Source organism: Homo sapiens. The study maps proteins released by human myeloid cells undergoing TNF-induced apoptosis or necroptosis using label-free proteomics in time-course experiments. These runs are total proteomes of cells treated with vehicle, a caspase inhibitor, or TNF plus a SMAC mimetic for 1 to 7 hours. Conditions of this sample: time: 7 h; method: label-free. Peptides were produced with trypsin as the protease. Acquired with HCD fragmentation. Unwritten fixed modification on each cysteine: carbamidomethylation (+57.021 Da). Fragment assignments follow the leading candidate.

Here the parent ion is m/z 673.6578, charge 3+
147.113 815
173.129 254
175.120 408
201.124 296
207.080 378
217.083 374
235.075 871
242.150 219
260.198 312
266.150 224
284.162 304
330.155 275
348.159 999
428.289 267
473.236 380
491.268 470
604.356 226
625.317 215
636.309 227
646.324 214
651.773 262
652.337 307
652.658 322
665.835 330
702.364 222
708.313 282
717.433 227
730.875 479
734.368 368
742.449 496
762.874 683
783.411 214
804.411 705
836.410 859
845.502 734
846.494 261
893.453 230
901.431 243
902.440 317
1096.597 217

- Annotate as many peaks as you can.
  147.113 (y1) | 260.198 (y2) | 491.268 (y4) | 604.356 (y5) | 717.433 (y6) | 845.502 (y8) | 1096.597 (y11) | 665.835 (y13++) | 734.368 (y14++) | 762.874 (y15++) | 836.410 (y16++) | 235.075 (b2) | 348.159 (b3) | 651.773 (b13++) | 708.313 (b14++) | 702.364 (y14-CH4SO++) | 730.875 (y15-CH4SO++) | 804.411 (y16-CH4SO++) | 284.162 (b3-CH4SO) | 207.080 (a2) | 173.129 (internal SI-CO) | 201.124 (internal SI) | 242.150 (internal GAL)

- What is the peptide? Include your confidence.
  M[Oxidation]SIFGHSM[Oxidation]GGHGALICALK (secure)

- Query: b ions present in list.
  b2, b3, b13 and b14.

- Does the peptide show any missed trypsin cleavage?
  None.

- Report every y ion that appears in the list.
  y1, y2, y4, y5, y6, y8, y11, y13, y14, y15 and y16.

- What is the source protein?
  S-formylglutathione hydrolase (ESD, P10768), residues 143 to 161.